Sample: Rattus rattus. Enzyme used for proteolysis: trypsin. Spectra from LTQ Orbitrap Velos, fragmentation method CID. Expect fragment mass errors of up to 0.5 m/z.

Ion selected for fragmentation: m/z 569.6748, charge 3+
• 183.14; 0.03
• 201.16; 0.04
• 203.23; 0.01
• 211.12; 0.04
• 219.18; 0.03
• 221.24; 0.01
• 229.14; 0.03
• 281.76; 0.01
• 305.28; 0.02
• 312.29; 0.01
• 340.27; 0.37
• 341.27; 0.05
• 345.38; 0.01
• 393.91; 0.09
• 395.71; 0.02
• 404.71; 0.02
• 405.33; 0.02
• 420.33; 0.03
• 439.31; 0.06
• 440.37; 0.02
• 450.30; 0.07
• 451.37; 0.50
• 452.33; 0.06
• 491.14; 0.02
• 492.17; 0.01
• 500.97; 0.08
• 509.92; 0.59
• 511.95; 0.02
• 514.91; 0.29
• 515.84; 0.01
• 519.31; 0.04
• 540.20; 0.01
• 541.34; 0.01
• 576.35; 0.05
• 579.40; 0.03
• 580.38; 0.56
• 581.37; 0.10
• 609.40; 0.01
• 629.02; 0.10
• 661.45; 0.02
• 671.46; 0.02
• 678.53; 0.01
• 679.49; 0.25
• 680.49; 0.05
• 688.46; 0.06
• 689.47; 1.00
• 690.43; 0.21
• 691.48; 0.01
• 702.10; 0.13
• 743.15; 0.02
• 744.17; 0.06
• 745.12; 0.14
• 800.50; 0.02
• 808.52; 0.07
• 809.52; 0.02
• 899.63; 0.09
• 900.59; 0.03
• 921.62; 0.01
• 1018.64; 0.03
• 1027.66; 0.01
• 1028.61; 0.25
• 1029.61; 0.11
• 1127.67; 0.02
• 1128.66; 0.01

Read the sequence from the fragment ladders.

The neutral mass calculated from the precursor m/z 569.6748 and charge 3+ is 1706.003 Da.

y series, C-terminal residue first, counted from water plus a proton (19.018):
y1 451.37: +432.35 = K(+304.21)
y2 580.38: +129.01 = E
y3 679.49: +99.11 = V
y4 808.52: +129.03 = E
y5 921.62: +113.10 = L/I
y6 1018.64: +97.02 = P
From the last y ion to the whole peptide (MH+): 688.37 = a gap of unknown composition

b series, read from the N-terminus, starting from a proton (1.007):
b1 420.33: +419.32 = D with the terminal +304.21
b2 519.31: +98.98 = V
b3 576.35: +57.04 = G
b4 689.47: +113.12 = L/I
b6 899.63: +210.16 = a gap that fits L/I + P (order open)
b7 1028.61: +128.98 = E
b8 1127.67: +99.06 = V
Going from the last b ion to the whole peptide (MH+ minus water): 561.33 = a gap that fits E + K(+304.21) (order open)

The matching peptide is (itraq8)-DVGLPLEVEK(itraq8); 1706.008 Da is its calculated mass. The steps do not tell L from I, so the letters chosen there are not shown by the ladders.

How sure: 99%
Peak labels: y1+ +K(itraq8) at 451.37, y2+ +E at 580.38, y3+ +V at 679.49, y3++ at 340.27, y4+ +E at 808.52, y5+ +L at 921.62, y6+ +P at 1018.64, y6++ at 509.92, b1+ +(itraq8)-D at 420.33, b2+ +V at 519.31, b3+ +G at 576.35, b4+ +L at 689.47, b5++ +P at 393.91, b6+ +L at 899.63, b6++ at 450.30, b7+ +E at 1028.61, b7++ at 514.91, b8+ +V at 1127.67, b9++ +E at 629.02, y6-H2O++ at 500.97, y2+ iso1 at 581.37, y3+ iso1 at 680.49, b4+ iso1 at 690.43, y4+ iso1 at 809.52, b6+ iso1 at 900.59, b7+ iso1 at 1029.61, b8+ iso1 at 1128.66